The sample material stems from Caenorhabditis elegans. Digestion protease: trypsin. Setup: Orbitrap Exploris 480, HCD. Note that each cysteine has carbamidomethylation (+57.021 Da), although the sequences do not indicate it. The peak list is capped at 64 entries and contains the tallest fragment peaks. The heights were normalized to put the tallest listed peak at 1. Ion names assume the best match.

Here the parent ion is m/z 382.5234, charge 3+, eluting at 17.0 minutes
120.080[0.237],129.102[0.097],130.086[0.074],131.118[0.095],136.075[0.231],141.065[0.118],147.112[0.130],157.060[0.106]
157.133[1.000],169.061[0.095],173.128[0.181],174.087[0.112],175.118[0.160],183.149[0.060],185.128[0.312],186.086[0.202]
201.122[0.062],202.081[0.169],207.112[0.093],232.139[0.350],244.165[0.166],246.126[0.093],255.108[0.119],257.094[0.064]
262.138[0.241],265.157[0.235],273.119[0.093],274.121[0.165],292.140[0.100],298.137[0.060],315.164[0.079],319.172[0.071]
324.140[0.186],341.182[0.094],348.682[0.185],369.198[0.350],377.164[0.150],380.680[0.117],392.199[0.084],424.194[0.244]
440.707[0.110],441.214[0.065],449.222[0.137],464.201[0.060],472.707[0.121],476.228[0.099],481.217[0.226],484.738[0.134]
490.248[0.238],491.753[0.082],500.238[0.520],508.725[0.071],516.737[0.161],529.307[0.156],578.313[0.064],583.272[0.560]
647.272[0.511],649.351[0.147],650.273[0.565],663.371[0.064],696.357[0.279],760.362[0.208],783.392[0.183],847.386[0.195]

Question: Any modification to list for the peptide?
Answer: Yes, it has oxidation on M6.

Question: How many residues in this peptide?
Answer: Its length is 10 residues.

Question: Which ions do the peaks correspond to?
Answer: a2 157.13, y1 175.12, b2 185.13, y2 232.14, int(ANS-H2O) 255.11, int(ANS) 273.12, y5-CH4SO 2+ 292.14, int(NSL) 315.16, y5 2+ 324.14, y6-CH4SO 2+ 348.68, y3 369.20, y6 2+ 380.68, y7-CH4SO 2+ 392.20, y7 2+ 424.19, y8-CH4SO 2+ 449.22, y8-NH3 2+ 472.71, y8 2+ 481.22, y9-CH4SO 2+ 484.74, y4 500.24, y9 2+ 516.74, y5-CH4SO 583.27, y5 647.27, y6-CH4SO 696.36, y6 760.36, y7-CH4SO 783.39, y7 847.39

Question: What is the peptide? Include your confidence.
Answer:
  LANSLM(+15.99)MHGR (secure, 98%)

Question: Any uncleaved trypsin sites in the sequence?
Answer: Missed cleavages: none.